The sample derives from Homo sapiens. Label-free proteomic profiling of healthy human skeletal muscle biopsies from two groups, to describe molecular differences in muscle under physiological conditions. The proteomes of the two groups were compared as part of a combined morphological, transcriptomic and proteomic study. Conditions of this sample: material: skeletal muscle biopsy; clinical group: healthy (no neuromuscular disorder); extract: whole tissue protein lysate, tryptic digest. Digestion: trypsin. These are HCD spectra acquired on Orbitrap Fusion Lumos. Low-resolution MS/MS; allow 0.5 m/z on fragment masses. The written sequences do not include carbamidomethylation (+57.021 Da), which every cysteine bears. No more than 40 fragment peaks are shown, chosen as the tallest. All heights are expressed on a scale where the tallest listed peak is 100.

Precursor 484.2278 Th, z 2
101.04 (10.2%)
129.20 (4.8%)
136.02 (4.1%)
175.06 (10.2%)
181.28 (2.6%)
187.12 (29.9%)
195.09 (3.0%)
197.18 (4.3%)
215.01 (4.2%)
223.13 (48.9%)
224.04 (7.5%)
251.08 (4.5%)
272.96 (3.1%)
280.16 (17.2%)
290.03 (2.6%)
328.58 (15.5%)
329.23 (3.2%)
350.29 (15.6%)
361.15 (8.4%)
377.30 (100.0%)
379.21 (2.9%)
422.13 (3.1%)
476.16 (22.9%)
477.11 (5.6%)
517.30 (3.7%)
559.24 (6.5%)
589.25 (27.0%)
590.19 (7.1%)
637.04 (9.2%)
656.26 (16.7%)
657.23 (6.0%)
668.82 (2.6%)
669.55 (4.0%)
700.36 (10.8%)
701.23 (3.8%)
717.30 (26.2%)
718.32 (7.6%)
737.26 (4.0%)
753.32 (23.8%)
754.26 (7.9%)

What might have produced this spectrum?
SYQIDADR
Chance of being right: 0.99

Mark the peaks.
136.02	imm Y
175.06	y1
223.13	a2
251.08	b2
290.03	y2
350.29	y6-H2O²⁺
361.15	y3 or b3-H2O
379.21	b3
476.16	y4
477.11	y4 13C
589.25	y5
700.36	y6-NH3
701.23	y6-NH3 13C
717.30	y6
718.32	y6 13C

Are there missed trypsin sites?
Missed cleavages: none.